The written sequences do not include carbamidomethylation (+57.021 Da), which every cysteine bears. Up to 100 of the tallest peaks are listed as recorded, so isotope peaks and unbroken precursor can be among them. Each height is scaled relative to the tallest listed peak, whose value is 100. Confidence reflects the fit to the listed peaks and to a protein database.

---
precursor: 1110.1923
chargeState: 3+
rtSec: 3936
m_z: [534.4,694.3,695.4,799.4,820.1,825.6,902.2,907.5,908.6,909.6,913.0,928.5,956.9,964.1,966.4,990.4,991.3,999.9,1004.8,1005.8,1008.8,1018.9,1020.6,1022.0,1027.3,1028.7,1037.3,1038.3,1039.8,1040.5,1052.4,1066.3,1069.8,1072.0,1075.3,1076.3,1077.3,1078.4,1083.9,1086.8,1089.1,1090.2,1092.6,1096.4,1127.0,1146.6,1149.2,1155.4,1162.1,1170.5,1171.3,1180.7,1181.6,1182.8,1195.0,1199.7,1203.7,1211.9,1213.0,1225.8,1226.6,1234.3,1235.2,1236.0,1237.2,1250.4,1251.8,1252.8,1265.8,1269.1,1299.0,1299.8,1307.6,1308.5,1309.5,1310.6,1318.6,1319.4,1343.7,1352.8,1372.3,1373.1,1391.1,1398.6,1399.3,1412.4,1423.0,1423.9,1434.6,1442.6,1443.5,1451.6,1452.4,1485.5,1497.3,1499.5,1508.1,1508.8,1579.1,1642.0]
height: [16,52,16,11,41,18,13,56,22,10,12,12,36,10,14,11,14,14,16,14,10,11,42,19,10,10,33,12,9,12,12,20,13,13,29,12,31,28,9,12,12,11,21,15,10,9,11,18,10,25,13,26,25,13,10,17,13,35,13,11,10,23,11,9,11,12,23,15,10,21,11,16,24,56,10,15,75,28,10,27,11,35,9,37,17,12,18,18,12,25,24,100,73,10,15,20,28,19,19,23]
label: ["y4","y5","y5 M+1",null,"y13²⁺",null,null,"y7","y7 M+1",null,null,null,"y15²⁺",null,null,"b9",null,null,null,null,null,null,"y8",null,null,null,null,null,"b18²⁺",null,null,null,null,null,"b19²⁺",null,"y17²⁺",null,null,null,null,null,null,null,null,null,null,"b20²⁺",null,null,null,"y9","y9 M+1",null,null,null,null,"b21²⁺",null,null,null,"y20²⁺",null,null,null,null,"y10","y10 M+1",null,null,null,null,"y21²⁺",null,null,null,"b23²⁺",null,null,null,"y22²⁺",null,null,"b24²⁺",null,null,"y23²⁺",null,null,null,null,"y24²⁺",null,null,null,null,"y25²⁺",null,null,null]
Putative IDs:
#1 SNILGTEFQSVLQCIRCAACINVCPVYR	0.99
Formula: C141H230N42O43S4
Error: -13.0 ppm
Share of listed intensity explained: 41%
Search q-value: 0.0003
From protein: Lactate utilization protein B (lutB, O07021)
Location: 300-327
Taxon: Bacillus subtilis
Observed mass: 3327.555 Da
Residues the ladder does not order: S1-I3, S10-V11, L12-Q13, C14-I15, R16-A18, N22-V23, P25-R28

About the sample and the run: The sample originates from Bacillus subtilis subsp. subtilis str. 168. Sample details: strain: 168 trp+; material: cells (intracellular proteins); extract: Arg-C digest; method: LTQ Orbitrap Elite, CID. Fragmentation used: CID. Low-resolution MS/MS; allow 0.5 m/z on fragment masses.